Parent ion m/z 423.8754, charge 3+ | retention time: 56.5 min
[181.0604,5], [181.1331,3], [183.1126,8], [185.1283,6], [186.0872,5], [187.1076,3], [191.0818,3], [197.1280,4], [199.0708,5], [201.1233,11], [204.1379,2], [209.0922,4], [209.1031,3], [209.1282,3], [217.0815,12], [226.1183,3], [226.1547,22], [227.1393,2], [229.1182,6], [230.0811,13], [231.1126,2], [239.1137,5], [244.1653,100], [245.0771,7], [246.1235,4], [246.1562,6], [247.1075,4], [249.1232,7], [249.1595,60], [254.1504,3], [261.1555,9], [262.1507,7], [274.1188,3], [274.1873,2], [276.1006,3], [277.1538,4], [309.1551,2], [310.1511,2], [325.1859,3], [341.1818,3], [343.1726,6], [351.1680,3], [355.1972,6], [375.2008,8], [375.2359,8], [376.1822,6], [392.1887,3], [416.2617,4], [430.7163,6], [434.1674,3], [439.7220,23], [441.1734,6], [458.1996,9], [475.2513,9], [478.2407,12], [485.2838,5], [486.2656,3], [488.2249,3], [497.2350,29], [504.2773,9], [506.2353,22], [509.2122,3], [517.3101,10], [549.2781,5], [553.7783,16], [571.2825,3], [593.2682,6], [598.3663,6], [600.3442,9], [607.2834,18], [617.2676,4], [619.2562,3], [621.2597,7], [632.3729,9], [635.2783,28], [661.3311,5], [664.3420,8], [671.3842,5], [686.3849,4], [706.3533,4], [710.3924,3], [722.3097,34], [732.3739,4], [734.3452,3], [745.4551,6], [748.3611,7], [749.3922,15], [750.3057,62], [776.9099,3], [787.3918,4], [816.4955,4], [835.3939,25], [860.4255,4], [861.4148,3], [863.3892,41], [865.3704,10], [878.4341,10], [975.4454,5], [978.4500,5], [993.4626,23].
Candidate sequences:
1. YLDEGRYEPK (high)
Mods: none; Theoretical neutral mass: 1268.6037 Da; Precursor mass error: +0.5 ppm; Bonds covered: 7 of 9; Source protein: Threonine synthase (thrC, Q8KAW6); Precursor neutral mass: 1268.604 Da; Order not shown by the fragments: G5-R6, P9-K10
Matched peaks:
y2 244.1653
a2 249.1595
y8²⁺ 497.2350
y8 993.4626
y7²⁺ 439.7220
y2-H2O 226.1547
internal-EGRY 506.2353
y9²⁺ 553.7783
y6 749.3922
y7 878.4341
internal-DEGR 458.1996
y6²⁺ 375.2008
y7-H2O²⁺ 430.7163
y3-H2O 355.1972
internal-EGR 343.1726
y8-H2O 975.4454
y6-NH3 732.3739
y7-H2O 860.4255
b2 277.1538
a6 706.3533
b6 734.3452
y8-H2O²⁺ 488.2249
y7-NH3 861.4148
y3²⁺ 187.1076
y2-NH3 227.1393

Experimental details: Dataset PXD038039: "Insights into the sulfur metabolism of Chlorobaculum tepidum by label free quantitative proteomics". Source organism: Chlorobaculum tepidum TLS. The digesting enzyme was trypsin. The method of fragmentation was HCD.